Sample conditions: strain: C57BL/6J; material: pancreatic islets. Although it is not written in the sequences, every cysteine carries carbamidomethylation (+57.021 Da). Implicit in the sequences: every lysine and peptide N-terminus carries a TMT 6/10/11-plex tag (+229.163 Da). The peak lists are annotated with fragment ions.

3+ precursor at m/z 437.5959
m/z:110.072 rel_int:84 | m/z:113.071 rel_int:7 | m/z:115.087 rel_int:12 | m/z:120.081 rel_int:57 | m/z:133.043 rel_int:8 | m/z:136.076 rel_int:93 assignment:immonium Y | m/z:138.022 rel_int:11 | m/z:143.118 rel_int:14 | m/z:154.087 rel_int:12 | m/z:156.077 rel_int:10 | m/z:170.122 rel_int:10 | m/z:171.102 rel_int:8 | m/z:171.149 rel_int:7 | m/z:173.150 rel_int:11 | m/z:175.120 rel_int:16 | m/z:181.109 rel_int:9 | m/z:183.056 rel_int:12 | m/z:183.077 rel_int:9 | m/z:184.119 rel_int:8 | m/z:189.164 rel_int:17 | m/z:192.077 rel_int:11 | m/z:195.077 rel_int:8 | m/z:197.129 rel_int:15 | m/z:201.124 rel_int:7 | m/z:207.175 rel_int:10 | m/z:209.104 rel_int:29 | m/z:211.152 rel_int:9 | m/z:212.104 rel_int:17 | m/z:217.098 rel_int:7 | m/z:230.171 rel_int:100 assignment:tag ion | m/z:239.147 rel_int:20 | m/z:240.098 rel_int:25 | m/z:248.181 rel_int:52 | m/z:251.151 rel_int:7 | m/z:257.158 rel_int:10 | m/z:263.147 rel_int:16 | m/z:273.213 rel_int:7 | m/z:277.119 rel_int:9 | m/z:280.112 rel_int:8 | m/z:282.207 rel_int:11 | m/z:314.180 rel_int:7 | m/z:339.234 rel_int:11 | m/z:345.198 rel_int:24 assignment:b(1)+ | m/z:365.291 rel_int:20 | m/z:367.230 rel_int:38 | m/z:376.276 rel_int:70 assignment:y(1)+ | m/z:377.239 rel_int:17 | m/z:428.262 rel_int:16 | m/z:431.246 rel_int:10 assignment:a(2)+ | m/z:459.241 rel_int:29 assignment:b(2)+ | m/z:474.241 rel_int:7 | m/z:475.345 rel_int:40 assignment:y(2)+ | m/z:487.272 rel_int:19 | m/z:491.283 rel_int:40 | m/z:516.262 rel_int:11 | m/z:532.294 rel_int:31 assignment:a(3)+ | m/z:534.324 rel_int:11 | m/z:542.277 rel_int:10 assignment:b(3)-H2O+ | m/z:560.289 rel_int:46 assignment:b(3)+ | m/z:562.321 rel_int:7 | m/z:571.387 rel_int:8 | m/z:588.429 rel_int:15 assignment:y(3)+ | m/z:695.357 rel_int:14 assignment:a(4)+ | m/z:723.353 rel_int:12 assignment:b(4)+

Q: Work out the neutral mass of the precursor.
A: Computed: 1309.766 Da. Method: (m/z − 1.00728) × 3.

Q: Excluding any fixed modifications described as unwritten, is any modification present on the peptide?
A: Yes, the peptide bears deamidation on N1.

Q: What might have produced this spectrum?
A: N[Deamidated]NTYLVK [fairly confident, 95%]

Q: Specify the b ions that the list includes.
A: b1, b2, b3 and b4.

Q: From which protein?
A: Protein GOLM2 (Golm2, Q6P2L7), residues 150 to 156.

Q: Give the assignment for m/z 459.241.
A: What appears at m/z 459.241 is b(2)+, namely the first 2 residues (NN), charge 1+.

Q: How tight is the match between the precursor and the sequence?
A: Calculated m/z 437.5955 implies an error of +0.9 ppm.